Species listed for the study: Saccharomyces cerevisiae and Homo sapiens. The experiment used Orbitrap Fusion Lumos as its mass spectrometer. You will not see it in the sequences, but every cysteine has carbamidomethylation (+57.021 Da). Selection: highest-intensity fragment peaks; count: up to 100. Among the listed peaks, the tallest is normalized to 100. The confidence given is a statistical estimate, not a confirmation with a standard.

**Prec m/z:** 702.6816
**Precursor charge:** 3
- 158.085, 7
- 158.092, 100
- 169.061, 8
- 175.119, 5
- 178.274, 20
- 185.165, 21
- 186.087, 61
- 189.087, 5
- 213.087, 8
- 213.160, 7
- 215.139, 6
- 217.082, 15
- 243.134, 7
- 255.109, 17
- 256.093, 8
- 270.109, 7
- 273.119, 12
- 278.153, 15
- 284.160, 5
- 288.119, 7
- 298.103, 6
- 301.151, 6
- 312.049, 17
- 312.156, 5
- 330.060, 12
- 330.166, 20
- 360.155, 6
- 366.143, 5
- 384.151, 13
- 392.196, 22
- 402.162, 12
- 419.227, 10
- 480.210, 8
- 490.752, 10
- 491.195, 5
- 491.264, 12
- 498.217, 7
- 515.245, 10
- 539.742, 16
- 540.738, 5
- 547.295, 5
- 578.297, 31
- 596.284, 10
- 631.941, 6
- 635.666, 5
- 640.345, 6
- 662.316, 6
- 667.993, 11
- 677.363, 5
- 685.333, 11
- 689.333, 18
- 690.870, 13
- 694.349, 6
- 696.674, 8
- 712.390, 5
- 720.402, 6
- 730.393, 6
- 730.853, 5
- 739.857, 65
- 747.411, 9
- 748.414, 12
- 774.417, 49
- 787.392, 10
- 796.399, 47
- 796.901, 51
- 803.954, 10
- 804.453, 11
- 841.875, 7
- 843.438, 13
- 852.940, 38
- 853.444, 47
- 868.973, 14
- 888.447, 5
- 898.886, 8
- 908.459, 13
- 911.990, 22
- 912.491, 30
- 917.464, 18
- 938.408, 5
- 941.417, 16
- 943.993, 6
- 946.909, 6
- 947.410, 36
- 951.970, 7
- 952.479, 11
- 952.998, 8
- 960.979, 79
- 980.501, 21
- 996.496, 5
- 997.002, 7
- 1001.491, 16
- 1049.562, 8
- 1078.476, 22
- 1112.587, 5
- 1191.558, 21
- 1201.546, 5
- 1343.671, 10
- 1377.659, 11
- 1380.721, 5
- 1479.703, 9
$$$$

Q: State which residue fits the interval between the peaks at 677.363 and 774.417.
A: The spacing comes out at 97.054. That corresponds to proline (P), residue mass 97.053.

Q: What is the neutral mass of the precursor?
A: 2105.023 Da; that is (m/z − 1.00728) times 3.

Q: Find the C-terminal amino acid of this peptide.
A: Lysine, i.e. K.

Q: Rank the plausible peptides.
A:
1. NASELLTSVLHS(ph)PVSVNMK (prob. 0.99)

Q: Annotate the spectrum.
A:
158.092: a2+
960.979: y17++
739.857: y13++
186.087: b2+
796.901: y14++ iso1
774.417: y7+
796.399: y14++
853.444: y15++ iso1
852.940: y15++
578.297: y5+
912.491: y17-H3PO4++ iso1
911.990: y17-H3PO4++
392.196: y3+
1078.476: y9+
185.165: internal VL-CO
1191.558: y10+
330.166: internal SEL
689.333: y12++
917.464: y16++
255.109: b3-H2O+
539.742: y9++
941.417: y8+
278.153: y2+
217.082: internal SE
908.459: y16-H2O++
384.151: b4-H2O+
843.438: y8-H3PO4+
690.870: y13-H3PO4++
491.264: y4+
273.119: b3+
402.162: b4+
804.453: y15-H3PO4++ iso1
1377.659: y12+
952.479: y17-H2O++ iso1
787.392: y14-H2O++
515.245: b5+
803.954: y15-H3PO4++
596.284: y10++
490.752: y9-H3PO4++
747.411: y14-H3PO4++
256.093: b3-NH3+
169.061: b2-NH3+
696.674: precursor-H2O+++
288.119: internal ASE
270.109: internal ASE-H2O
243.134: internal EL
997.002: y18++ iso1
213.160: internal VL
498.217: b5-NH3+
951.970: y17-H2O++
215.139: internal LT
640.345: y12-H3PO4++
301.151: internal SVN
284.160: internal PVS
730.853: y13-H2O++
312.156: internal SEL-H2O
189.087: internal TS
547.295: y10-H3PO4++
1380.721: y13-H3PO4+
996.496: y18++
677.363: y6+

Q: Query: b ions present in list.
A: b2, b3, b4 and b5.

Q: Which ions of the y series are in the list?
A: y2, y3, y4, y5, y6, y7, y8, y9, y10, y12, y13, y14, y15, y16, y17 and y18.

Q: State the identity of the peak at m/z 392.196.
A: The signal at m/z 392.196 corresponds to y3+, namely the last 3 residues (NMK), charge 1+.